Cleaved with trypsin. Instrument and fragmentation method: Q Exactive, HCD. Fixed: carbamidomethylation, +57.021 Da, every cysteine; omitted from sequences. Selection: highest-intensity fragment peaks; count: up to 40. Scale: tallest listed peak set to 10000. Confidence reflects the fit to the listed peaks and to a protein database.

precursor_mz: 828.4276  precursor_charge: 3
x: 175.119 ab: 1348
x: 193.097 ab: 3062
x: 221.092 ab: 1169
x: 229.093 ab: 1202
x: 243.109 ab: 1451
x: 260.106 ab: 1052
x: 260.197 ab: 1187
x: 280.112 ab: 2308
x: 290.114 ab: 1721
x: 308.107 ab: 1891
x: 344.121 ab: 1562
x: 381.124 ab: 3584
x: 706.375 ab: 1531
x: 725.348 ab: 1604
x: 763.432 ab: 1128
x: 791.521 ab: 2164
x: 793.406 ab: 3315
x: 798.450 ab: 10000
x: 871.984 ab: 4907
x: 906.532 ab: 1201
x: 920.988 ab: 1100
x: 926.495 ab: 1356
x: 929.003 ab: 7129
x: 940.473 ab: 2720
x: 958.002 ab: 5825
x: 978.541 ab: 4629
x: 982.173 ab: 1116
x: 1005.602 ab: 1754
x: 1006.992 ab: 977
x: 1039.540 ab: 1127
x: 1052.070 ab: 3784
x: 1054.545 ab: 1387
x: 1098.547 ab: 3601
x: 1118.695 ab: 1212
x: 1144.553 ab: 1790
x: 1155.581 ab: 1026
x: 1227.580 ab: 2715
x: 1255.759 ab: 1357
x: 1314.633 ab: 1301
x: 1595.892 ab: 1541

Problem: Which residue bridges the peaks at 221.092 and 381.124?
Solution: For a gap of 160.032, the match is cysteine (C) with carbamidomethylation, with residue mass 160.031.

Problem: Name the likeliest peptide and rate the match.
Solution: GYCFVNFPNEHIVDKLYLVR
Estimated confidence: 90%

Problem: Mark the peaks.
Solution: y13++ = 798.45, y15++ = 929.00, y14++ = 871.98, y16++ = 978.54, y17++ = 1052.07, b3+ = 381.12, a2+ = 193.10, internal CF-CO = 280.11, y6+ = 791.52, internal CF = 308.11, y8+ = 1005.60, y13+ = 1595.89, y10+ = 1255.76, y1+ = 175.12, y9+ = 1118.70, b2+ = 221.09

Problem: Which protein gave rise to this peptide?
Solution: RRM domain-containing protein (NEMVEDRAFT_v1g54798, A7SIE8), residues 151 to 170.

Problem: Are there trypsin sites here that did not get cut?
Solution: 1 altogether: after K15.

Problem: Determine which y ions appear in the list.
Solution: y1, y6, y8, y9, y10, y13, y14, y15, y16 and y17.